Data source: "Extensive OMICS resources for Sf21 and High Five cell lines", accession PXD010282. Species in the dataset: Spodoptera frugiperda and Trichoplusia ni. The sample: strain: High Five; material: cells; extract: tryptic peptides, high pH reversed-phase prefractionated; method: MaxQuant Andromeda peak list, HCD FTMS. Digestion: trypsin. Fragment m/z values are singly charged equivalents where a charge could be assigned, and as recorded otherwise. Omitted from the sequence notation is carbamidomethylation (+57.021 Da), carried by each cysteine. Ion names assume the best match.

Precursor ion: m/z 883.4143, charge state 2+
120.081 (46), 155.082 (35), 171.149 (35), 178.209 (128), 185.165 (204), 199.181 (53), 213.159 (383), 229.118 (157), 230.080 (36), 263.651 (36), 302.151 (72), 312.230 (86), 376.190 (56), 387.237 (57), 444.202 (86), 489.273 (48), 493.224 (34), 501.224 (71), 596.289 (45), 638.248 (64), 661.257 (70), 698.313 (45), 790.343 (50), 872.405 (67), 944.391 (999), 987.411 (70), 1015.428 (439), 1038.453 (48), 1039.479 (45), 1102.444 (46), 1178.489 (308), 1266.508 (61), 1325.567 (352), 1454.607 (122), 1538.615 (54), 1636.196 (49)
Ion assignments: y(7) (944.391), y(8) (1015.428), b(2) (213.159), y(10) (1325.567), y(9) (1178.489), a(2) (185.165), int. VE (229.118), y(11) (1454.607), b(3) (312.230), y(3) (444.202), y(4) (501.224), y(5) (661.257), int. PWCGH (638.248), int. VEF (376.190), int. LVEF (489.273), Imm-F (120.081)
Best candidate: VLVEFYAPWCGHCK
Certainty: very high
PTMs: only the fixed ones | Calculated monoisotopic mass: 1764.8116 Da | Precursor mass error: +1.4 ppm | Intensity explained: 77% | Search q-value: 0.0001 | Observed mass: 1764.814 Da